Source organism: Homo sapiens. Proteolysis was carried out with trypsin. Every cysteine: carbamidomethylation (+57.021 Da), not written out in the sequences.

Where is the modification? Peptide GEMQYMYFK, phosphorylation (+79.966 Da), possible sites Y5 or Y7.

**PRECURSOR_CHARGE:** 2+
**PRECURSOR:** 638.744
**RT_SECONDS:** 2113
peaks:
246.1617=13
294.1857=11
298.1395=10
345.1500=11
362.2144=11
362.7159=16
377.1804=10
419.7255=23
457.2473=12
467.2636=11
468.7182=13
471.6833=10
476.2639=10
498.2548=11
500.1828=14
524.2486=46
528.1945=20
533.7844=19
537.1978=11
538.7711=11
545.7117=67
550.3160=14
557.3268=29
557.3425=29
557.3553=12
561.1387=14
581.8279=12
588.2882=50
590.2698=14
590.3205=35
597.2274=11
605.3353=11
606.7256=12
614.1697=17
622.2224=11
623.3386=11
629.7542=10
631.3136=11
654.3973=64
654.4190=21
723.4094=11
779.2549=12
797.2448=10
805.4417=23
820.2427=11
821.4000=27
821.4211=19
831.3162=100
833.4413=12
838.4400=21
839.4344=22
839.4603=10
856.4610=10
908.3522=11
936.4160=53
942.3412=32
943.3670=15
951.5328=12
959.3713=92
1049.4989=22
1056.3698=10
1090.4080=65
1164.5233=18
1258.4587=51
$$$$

Localized to Y5: GEMQY[Phospho]MYFK. Agreement with y3 at 457.2473, y4 at 588.2882 and b6 at 820.2427 is found for Y5 but not for Y7.

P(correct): 99%
Marked peaks: y2 at 294.1857; y3 at 457.2473; y6-NH3²⁺ at 471.6833; y7-NH3²⁺ at 537.1978; y7²⁺ at 545.7117; y4 at 588.2882; b6 at 820.2427; y5 at 831.3162; y6-NH3 at 942.3412; y6 at 959.3713; y7 at 1090.4080